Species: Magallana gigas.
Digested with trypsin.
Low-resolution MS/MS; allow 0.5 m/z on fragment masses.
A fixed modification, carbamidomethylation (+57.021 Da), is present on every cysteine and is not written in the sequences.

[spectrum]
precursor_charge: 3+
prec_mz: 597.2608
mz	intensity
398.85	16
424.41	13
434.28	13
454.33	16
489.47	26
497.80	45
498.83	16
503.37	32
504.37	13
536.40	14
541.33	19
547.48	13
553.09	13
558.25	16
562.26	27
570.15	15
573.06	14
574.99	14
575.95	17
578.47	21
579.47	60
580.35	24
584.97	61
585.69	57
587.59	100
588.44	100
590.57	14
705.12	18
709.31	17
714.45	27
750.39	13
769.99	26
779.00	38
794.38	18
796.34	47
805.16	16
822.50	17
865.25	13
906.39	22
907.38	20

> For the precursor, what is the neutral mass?
1788.761 Da. Working: subtract the proton mass 1.00728 from the m/z, then multiply by 3.

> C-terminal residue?
Lysine (K)

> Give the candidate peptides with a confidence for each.
  TYHTYQAESM(ox)QAESK	99%

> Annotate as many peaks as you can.
434.28 y(4); 562.26 y(5); 709.31 y(6); 796.34 y(7); 398.85 y(7)^2; 794.38 b(6); 497.80 b(8)^2; 541.33 b(9)^2; 714.45 b(12)^2; 779.00 b(13)^2; 822.50 b(14)^2; 769.99 b(13)-H2O^2

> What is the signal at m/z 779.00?
You are looking at b(13)^2 at m/z 779.00, which corresponds to the first 13 residues (TYHTYQAESMQAE), charge 2+.

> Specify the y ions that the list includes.
y4, y5, y6 and y7.